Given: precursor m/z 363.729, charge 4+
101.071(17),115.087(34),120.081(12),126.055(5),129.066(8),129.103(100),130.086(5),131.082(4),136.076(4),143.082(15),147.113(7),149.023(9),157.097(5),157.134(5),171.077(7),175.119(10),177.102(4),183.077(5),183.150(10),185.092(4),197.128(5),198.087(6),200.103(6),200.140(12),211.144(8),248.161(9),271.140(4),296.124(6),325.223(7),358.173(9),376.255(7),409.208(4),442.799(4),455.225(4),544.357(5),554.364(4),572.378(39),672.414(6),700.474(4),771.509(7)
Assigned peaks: y1+ (147.113); y2+ (248.161); y3+ (376.255); y5+ (572.378); y6+ (700.474); y7+ (771.509); y8++ (442.799); b2+ (143.082); b3+ (271.140); b4+ (358.173); b5+ (455.225); y1-H2O+ (129.103); y1-NH3+ (130.086); y5-H2O+ (554.364); a2+ (115.087); int(KPV) (325.223); Imm-Q (101.071)
Interpretation: AAQSPLLAKPVKTK
Confidence in the match: almost certain, 99%
Molecular formula: C66H118N18O18
Theoretical neutral mass: 1450.8871 Da
Bond coverage: 11 of 13
Organism: Leishmania tarentolae
Neutral mass: 1450.887 Da
Order not fixed by the main ion series: P10-V11

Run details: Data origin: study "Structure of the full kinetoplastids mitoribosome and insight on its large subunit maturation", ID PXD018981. Species in the dataset: Leishmania tarentolae and Trypanosoma cruzi cruzi. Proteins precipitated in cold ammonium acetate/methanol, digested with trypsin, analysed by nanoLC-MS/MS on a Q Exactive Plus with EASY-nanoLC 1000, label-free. The protease used was trypsin. The peptide ions were fragmented by HCD.